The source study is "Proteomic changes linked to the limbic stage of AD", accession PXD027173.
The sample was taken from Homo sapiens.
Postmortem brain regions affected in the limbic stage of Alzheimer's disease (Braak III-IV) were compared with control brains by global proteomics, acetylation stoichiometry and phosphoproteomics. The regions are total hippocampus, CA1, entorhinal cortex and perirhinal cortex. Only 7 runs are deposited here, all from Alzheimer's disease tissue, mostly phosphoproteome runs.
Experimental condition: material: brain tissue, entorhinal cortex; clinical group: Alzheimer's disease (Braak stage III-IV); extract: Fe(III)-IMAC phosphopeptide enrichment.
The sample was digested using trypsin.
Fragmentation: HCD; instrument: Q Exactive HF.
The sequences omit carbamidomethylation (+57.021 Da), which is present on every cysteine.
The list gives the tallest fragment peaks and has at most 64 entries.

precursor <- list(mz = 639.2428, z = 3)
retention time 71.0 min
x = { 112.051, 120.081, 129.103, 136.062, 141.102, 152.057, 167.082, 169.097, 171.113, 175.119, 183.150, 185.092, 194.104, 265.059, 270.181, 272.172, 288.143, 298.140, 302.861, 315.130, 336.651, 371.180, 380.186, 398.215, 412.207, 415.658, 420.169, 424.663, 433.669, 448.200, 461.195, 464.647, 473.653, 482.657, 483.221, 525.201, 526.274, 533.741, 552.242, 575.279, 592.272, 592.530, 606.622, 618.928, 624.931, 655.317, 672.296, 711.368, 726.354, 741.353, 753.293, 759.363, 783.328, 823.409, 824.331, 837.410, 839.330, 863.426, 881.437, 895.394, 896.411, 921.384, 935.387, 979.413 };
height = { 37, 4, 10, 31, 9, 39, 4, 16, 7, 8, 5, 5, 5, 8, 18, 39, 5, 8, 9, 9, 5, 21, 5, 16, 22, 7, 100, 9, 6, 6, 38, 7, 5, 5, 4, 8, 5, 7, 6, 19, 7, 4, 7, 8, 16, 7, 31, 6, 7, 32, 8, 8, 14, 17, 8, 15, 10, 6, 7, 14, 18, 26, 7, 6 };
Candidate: TS(+79.97)SKESS(+79.97)PIPS(+79.97)PTSDR [unlikely] or T(+79.97)SSKESS(+79.97)PIPS(+79.97)PTSDR [unlikely] or TSSKES(+79.97)S(+79.97)PIPS(+79.97)PTSDR [unlikely] or TSS(+79.97)KESS(+79.97)PIPS(+79.97)PTSDR [unlikely]
Neutral mass: 1914.707 Da
Assigned peaks, taking the likeliest candidate: 175.119 -> y(1) | 288.143 -> y(5)^2+ | 371.180 -> y(7)-98^2+ | 420.169 -> y(7)^2+ | 433.669 -> b(8)-98^2+ | 461.195 -> y(4)-17 | 473.653 -> b(8)-18^2+ | 482.657 -> b(8)^2+ | 575.279 -> y(5) | 741.353 -> y(7)-98 | 824.331 -> y(14)^2+ | 839.330 -> y(7) | 935.387 -> y(8)-17 | 979.413 -> b(9)-98